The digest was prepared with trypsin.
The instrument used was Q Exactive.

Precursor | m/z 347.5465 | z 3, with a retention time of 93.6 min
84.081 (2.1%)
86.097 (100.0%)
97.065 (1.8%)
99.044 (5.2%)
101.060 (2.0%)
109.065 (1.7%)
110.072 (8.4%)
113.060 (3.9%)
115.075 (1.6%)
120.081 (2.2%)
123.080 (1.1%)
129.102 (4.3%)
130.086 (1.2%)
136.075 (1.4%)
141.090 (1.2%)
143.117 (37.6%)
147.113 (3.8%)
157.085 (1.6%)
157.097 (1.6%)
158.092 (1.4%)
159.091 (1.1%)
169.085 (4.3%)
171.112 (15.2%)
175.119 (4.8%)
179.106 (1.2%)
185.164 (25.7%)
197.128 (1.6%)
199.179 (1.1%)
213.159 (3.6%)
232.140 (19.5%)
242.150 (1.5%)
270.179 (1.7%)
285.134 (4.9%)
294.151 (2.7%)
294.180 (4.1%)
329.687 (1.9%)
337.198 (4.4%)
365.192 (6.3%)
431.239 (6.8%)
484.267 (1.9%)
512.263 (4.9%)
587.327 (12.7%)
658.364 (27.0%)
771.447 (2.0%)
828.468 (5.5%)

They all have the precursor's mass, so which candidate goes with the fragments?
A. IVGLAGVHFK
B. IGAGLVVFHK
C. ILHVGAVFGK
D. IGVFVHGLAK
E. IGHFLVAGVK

A
Matched ions (b and y): 10 for A, 4 for B, 1 for C, 4 for D and 2 for E.

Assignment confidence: high
Fragment assignments: 84.08 -> Imm-K-NH3, 86.10 -> Imm-L/I, 110.07 -> Imm-H, 120.08 -> Imm-F, 129.10 -> y1-H2O, 130.09 -> y1-NH3, 143.12 -> int(GL-CO), 147.11 -> y1, 157.10 -> int(VG), 171.11 -> int(GL), 185.16 -> a2, 213.16 -> b2, 242.15 -> int(GLA), 270.18 -> b3, 285.13 -> int(HF), 294.18 -> y2, 329.69 -> y6(2+), 365.19 -> int(AGVH), 431.24 -> y3, 587.33 -> y5, 658.36 -> y6, 771.45 -> y7, 828.47 -> y8